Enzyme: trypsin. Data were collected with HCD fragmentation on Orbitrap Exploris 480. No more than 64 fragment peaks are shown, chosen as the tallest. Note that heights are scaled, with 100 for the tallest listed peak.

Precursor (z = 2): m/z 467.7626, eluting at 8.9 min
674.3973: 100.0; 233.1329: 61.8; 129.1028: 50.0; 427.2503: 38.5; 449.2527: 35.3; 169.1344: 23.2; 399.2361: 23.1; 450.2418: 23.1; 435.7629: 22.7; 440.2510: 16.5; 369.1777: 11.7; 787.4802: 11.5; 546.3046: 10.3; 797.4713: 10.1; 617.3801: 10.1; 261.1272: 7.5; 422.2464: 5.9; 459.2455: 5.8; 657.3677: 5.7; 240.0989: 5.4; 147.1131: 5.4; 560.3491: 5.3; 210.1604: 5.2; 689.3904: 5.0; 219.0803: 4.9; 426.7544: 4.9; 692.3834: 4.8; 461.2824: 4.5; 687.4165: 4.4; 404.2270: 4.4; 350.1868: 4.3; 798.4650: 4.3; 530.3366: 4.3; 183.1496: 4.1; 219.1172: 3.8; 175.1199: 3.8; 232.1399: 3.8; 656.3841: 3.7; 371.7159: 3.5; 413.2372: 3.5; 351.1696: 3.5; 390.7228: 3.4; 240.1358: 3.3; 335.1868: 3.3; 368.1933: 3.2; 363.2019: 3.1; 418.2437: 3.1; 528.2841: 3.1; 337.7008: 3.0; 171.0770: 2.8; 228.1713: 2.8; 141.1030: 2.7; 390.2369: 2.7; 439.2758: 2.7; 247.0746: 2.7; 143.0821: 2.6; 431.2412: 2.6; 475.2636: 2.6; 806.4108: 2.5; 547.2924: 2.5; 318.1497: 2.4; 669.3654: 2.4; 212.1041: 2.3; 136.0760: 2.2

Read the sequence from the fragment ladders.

For the precursor at m/z 467.7626 in charge state 2+, the neutral mass is 933.511 Da.

Beginning at water plus a proton (19.018), read the y ions from the C-terminus:
y1 147.1131: +128.0953 = K
y? 530.3366: +383.2235 = an open gap
y? 617.3801: +87.0435 = S
y? 674.3973: +57.0172 = G
y? 787.4802: +113.0829 = L/I
Delta mass, final y ion to intact peptide (MH+): 147.04 = M(+15.99)

Beginning at a proton (1.007), read the b ions from the N-terminus:
b2 261.1272: +260.1199 = a gap that fits L/I + M(+15.99), or P + Y (order open)
b3 318.1497: +57.0225 = G

What the steps support is M(+15.99)LGS<gap 383.2235>K; they leave the rest open. Any L could be I.

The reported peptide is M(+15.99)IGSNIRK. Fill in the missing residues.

The gap of 383.2235 is NIR, calculated 383.228.
Whole peptide: calculated 933.507 Da, measured 933.511.

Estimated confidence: very strong, 98%
Ion assignments:
147.11 y1
530.34 y4
617.38 y5
674.40 y6
337.70 y6++
787.48 y7
261.13 b2
318.15 b3
129.10 y1-H2O
656.38 y6-H2O
657.37 y6-NH3
233.13 a2
435.76 prec-CH4SO++
459.25 prec-NH3++